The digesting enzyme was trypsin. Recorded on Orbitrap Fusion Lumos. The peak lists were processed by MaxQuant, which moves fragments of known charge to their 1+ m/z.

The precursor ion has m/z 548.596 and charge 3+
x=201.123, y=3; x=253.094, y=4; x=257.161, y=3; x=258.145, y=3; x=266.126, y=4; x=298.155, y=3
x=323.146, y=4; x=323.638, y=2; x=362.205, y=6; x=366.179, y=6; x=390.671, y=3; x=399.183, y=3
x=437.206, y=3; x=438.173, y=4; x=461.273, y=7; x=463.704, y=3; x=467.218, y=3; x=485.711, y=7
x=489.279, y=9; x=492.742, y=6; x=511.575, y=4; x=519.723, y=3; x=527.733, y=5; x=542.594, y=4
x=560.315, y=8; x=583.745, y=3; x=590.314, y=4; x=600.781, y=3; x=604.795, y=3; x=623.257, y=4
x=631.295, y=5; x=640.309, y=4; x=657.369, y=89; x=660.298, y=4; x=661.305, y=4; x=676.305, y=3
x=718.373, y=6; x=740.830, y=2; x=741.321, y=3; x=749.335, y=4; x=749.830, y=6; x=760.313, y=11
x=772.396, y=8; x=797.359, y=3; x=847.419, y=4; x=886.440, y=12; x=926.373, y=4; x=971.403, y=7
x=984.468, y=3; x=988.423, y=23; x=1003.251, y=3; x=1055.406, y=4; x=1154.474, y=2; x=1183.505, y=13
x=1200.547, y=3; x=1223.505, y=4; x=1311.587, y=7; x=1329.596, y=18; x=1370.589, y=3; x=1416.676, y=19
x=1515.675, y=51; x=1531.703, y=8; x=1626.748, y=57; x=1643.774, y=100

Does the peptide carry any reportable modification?
No, none.

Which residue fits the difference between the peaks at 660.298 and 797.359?
Between the peaks lies a gap of 137.061, matching histidine (H), for which the residue mass is 137.059.

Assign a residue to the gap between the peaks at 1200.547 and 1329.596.
The distance between the peaks is 129.049, which fits the residue mass of glutamate (E), 129.043.

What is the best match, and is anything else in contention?
KWESEHEQEVSQK
Match confidence: 99%

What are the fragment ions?
1643.774 prec | 1515.675 y12 | 1329.596 y11 | 1183.505 b9 | 461.273 y4 | 1311.587 y11-H2O | 362.205 y3 | 718.373 y6 | 749.830 y12-NH3^2 | 492.742 y8^2 | 527.733 b8^2 | 847.419 y7 | 660.298 b5 | 590.314 y5 | 542.594 prec-H2O^3 | 749.335 b12^2 | 984.468 y8 | 399.183 b6^2 | 797.359 b6 | 1200.547 y10 | 583.745 b9-NH3^2 | 463.704 b7^2 | 390.671 b6-NH3^2 | 298.155 b2-NH3 | 257.161 y2-H2O | 258.145 y2-NH3 | 600.781 y10^2 | 676.305 b11-H2O^2 | 740.830 b12-NH3^2